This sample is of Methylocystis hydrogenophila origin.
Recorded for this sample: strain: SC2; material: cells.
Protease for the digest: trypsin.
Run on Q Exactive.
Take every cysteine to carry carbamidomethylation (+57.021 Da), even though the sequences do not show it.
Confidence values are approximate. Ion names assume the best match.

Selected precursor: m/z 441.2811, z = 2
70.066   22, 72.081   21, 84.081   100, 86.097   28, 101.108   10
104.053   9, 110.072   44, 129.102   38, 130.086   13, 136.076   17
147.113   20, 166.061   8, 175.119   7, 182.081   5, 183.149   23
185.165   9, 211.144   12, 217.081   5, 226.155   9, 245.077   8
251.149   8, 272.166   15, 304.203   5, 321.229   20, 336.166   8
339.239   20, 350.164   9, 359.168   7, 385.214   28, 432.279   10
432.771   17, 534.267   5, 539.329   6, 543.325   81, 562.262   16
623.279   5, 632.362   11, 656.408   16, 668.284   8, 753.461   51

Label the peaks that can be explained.
* 70.066 = immonium P
* 72.081 = immonium V
* 84.081 = immonium K-NH3
* 86.097 = immonium L/I
* 101.108 = a_1
* 175.119 = y_1
* 183.149 = internal-PI-CO
* 211.144 = internal-PI
* 226.155 = b_2
* 272.166 = y_5^2
* 321.229 = b_3-H2O
* 339.239 = b_3
* 432.279 = precursor-H2O^2
* 432.771 = precursor-NH3^2
* 543.325 = y_5
* 656.408 = y_6
* 753.461 = y_7

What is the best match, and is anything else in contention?
KPIPAVTR (98%)

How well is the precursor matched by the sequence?
Expected m/z 441.2820; deviation -2.0 ppm.